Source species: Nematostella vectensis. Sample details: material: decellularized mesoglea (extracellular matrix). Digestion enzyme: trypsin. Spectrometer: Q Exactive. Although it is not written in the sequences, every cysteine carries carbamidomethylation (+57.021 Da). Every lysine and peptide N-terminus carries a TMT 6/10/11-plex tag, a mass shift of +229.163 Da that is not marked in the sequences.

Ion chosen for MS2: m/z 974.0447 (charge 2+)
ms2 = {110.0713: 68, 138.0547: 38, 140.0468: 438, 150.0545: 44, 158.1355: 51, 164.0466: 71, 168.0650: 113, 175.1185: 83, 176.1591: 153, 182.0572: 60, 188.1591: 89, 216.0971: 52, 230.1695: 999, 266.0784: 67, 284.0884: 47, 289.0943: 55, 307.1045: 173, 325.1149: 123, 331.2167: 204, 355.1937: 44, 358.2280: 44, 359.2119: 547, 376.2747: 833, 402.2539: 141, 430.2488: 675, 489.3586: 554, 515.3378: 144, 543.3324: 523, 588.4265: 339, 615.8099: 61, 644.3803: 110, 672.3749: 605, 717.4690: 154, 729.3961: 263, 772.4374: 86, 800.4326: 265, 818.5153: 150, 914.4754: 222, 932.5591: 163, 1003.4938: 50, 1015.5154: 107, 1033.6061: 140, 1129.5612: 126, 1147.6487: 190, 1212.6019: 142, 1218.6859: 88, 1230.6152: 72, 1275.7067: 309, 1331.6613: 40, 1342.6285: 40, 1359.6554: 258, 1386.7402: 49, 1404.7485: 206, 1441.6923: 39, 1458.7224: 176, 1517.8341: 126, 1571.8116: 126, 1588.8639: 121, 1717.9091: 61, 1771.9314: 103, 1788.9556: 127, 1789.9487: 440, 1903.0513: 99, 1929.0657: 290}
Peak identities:
y1: 376.2747
y2: 489.3586
y3: 588.4265
y4: 717.4690
y5: 818.5153
y6: 932.5591
y7: 1033.6061
y8: 1147.6487
y9: 1218.6859
y10: 1275.7067
y11: 1404.7485
y12: 1517.8341
y13: 1588.8639
b1: 359.2119
b2: 430.2488
b3: 543.3324
b4: 672.3749
b5: 729.3961
b6: 800.4326
b7: 914.4754
b8: 1015.5154
b9: 1129.5612
b10: 1230.6152
b11: 1359.6554
b12: 1458.7224
b13: 1571.8116
y11-H2O: 1386.7402
b10-H2O: 1212.6019
b11-NH3: 1342.6285
b12-NH3: 1441.6923
a1: 331.2167
a2: 402.2539
a3: 515.3378
a4: 644.3803
a6: 772.4374
a11: 1331.6613
internal-NT: 216.0971
cleaved tag: 230.1695
Peptide matches:
1. EALEGANTNTEVLK (99%)
Mods: only the fixed ones
Mass error: +1.1 ppm
Backbone bonds with an ion: 13 of 13
Source protein: Charged multivesicular body protein 4b (NEMVEDRAFT_v1g239385, A7RMK0)
Precursor neutral mass: 1946.075 Da